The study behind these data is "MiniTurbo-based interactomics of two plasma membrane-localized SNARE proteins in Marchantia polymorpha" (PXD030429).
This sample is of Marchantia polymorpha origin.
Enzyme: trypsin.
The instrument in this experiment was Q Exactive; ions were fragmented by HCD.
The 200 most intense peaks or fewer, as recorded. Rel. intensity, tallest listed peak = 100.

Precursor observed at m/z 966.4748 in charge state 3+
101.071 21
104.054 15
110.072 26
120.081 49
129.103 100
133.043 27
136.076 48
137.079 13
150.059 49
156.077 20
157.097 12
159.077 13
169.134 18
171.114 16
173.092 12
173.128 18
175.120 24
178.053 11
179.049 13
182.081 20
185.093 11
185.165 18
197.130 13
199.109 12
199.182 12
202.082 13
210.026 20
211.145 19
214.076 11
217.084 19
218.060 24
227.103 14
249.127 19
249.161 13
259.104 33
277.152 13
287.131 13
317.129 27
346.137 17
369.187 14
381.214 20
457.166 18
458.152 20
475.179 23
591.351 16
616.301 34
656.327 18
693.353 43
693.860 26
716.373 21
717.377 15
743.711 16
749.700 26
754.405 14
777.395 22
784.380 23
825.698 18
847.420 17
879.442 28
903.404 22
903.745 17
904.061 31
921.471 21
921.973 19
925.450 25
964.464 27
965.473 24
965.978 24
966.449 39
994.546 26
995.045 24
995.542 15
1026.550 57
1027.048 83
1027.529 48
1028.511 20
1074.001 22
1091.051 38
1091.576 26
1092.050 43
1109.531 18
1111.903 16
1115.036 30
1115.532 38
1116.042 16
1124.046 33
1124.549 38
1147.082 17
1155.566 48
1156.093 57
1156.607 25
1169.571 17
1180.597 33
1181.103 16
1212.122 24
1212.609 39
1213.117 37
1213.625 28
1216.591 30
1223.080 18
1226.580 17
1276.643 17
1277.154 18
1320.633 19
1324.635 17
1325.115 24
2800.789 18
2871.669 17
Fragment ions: [(381.214, "y3 +FSK"), (591.351, "y5 +PI"), (754.405, "y6 +Y"), (921.471, "y16^2"), (1026.550, "y18^2 +PI"), (1091.051, "y19^2 +E"), (1155.566, "y20^2 +E"), (1212.122, "y21^2 +L"), (1276.643, "y22^2 +E"), (259.104, "b3 +SGN"), (346.137, "b4 +S"), (475.179, "b5 +E"), (1226.580, "b12"), (129.103, "y1-18"), (1212.609, "y10-18"), (994.546, "y18-64^2"), (1147.082, "y20-17^2"), (457.166, "b5-18"), (458.152, "b5-17"), (1109.531, "b11-18"), (104.054, "imm(M)"), (120.081, "imm(F)"), (136.076, "imm(Y)"), (137.079, "imm(Y) iso1"), (921.973, "y16^2 iso1"), (995.045, "y18-64^2 iso1"), (995.542, "y18-64^2 iso2"), (1027.048, "y18^2 iso1"), (1277.154, "y22^2 iso1")]
Top hit: SGNSELEEPIAVRPTSETVM(+15.99)YPIFSK
Assignment confidence: 0.90
Mods: oxidation on M20 | Explained intensity: 33% | Cleavages seen: 11 of 25 | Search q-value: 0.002 | Protein's organism: Marchantia polymorpha